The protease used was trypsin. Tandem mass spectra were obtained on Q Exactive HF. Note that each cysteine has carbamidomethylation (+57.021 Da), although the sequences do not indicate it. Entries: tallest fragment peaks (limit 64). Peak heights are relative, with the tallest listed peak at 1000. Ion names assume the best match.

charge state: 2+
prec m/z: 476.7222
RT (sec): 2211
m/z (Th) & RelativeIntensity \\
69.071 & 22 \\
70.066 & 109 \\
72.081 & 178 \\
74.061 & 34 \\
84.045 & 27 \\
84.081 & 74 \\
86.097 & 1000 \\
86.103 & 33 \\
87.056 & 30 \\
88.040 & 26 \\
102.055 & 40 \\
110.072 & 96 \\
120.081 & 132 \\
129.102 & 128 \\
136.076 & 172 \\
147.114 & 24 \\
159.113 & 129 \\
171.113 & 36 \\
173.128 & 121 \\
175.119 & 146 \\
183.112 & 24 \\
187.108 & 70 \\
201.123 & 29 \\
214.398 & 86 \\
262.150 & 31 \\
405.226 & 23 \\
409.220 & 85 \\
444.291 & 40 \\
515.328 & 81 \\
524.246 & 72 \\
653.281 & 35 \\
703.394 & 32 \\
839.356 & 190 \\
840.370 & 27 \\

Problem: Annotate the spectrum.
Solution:
m/z 175.119: y1
m/z 262.150: y2
m/z 409.220: y3
m/z 524.246: y4
m/z 653.281: y5
m/z 839.356: y7
m/z 171.113: b2
m/z 84.045: imm(E-H2O)
m/z 86.097: imm(L/I)
m/z 88.040: imm(D)
m/z 102.055: imm(E)
m/z 120.081: imm(F)

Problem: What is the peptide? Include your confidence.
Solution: IGEEDFSR
Assignment confidence: 0.99

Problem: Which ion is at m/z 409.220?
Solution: The peak at m/z 409.220 is y3: the last 3 residues (FSR), charge 1+.

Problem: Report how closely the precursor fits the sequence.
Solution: The calculated m/z equals 476.7222; accordingly, the error equals +0.1 ppm.

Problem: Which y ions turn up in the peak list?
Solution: y1, y2, y3, y4, y5 and y7.

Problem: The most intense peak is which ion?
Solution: mz=86.097; ion=imm(L/I); description=the immonium ion of leucine or isoleucine